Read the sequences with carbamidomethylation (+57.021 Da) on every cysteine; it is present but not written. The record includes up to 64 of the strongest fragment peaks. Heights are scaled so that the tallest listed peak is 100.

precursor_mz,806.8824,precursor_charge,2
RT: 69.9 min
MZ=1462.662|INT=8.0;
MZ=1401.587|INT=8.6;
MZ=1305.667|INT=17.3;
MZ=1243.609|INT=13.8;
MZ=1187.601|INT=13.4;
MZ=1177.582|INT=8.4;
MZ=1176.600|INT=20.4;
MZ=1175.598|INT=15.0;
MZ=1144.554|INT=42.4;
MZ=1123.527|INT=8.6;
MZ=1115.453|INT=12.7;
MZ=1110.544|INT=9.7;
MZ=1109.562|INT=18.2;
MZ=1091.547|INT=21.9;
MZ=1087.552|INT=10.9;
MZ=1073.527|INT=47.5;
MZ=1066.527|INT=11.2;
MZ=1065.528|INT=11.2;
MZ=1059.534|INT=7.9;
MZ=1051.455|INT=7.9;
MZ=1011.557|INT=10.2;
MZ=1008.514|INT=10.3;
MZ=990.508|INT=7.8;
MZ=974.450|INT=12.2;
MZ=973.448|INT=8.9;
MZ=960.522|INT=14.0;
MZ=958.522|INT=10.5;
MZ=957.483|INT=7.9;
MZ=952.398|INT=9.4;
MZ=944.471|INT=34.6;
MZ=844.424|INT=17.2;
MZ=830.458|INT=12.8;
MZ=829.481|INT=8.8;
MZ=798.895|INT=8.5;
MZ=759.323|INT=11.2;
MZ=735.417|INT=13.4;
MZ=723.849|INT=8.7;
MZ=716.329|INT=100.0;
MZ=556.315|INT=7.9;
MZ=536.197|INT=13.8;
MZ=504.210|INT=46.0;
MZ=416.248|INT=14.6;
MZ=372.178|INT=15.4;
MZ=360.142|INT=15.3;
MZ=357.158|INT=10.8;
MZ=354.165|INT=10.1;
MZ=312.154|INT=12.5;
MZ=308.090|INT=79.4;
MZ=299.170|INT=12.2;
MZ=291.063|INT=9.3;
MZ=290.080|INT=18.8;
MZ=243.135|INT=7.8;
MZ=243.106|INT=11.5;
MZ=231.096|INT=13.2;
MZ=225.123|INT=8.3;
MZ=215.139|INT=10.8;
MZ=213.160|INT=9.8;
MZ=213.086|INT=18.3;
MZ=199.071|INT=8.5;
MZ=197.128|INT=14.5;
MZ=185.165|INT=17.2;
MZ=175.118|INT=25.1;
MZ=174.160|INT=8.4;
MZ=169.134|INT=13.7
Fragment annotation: y(2)-18 (290.08) | b(3) (299.17) | y(2) (308.09) | internal-PVC (357.16) | y(4) (504.21) | b(7) (735.42) | y(9)-18 (973.45) | b(10)-18 (990.51) | b(10) (1008.51) | b(11)-18 (1091.55) | b(11) (1109.56) | b(13) (1305.67)
Leading candidate: NALVSHLDGTTPVCE
Match confidence: good
Modified residues: only the fixed ones | Theoretical neutral mass: 1611.7563 Da | Error: -3.7 ppm | Matched intensity: 25% | Bonds covered: 5 of 14 | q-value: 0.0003 | Cleavage: one end was not made by the enzyme | Order not fixed by the main ion series: N1-L3, V4-L7, D8-T10, P12-V13, C14-E15

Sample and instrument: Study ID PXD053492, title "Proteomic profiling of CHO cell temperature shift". The analysed material came from Cricetulus griseus. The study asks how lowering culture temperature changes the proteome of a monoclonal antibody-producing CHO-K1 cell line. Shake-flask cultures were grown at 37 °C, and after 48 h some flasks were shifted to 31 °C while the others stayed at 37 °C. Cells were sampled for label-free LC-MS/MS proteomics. Conditions of this sample: strain: CHO-K1 (monoclonal antibody producing); material: cells; medium: SFM-II; treatment: temperature shift to 31 °C. The protease used was trypsin. Instrument: Orbitrap Eclipse (fragmentation by HCD).